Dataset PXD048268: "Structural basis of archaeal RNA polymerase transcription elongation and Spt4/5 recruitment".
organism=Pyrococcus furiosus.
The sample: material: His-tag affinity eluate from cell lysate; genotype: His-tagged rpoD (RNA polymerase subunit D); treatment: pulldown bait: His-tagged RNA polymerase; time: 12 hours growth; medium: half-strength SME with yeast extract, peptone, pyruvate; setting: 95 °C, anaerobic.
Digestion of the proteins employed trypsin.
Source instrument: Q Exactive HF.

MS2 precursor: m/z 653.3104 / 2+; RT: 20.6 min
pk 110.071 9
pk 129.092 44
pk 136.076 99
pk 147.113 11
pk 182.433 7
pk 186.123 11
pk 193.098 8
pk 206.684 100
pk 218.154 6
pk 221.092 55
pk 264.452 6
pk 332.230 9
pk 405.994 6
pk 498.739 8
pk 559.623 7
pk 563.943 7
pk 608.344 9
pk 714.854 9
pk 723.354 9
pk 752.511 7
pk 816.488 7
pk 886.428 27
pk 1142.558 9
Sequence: YGAQYDFEGKK (confidence 0.99)
Monoisotopic mass: 1304.6037 Da
Explained intensity: 54%
Bond coverage: 7 of 10
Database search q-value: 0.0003
Protein match: Xanthine-guanine phosphoribosyltransferase (PF1950, Q8TZN7)
Neutral mass: 1304.606 Da
Residues the ladder does not order: A3-Q4, F7-E8, G9-K10
Fragment annotation: 136.076: imm(Y); 147.113: y(1); 186.123: int GK; 193.098: a(2); 221.092: b(2); 332.230: y(3); 498.739: y(8)-H2O++; 608.344: y(5); 723.354: y(6); 886.428: y(7); 1142.558: y(10)